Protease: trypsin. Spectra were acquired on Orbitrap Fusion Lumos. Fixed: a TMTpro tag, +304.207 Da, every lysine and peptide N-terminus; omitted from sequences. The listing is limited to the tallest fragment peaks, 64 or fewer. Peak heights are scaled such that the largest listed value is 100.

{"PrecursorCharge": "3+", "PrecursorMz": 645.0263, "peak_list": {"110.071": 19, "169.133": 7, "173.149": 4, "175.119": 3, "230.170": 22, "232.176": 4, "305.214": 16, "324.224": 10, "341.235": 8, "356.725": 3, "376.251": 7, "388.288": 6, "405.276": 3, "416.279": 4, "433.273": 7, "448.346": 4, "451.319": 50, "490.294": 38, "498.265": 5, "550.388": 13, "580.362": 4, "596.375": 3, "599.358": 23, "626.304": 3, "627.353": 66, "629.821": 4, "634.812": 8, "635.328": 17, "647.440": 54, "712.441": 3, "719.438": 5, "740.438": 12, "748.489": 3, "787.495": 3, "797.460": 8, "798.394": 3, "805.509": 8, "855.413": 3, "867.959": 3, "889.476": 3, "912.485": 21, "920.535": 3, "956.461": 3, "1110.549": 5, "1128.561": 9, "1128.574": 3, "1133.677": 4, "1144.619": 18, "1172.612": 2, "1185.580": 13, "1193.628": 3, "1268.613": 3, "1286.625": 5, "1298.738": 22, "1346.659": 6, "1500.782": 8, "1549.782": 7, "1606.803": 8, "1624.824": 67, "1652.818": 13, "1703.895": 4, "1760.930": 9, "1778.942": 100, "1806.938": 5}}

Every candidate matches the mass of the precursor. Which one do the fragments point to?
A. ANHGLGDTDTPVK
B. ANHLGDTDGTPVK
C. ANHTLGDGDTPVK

B, ANHLGDTDGTPVK.

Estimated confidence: 0.99
Assignments:
* 627.353 = b3
* 647.440 = y3
* 451.319 = y1
* 490.294 = b2
* 599.358 = a3
* 912.485 = b6
* 110.071 = imm H
* 305.214 = tag ion
* 1185.580 = b9
* 550.388 = y2
* 740.438 = b4
* 324.224 = y3++
* 1128.561 = b8
* 634.812 = b10-H2O++
* 797.460 = b5
* 805.509 = y5
* 376.251 = b1
* 1110.549 = b8-H2O
* 1286.625 = b10
* 498.265 = b7-H2O++
* 748.489 = y4
* 712.441 = a4
* 1193.628 = y9
* 787.495 = y5-H2O
* 920.535 = y6
* 1268.613 = b10-H2O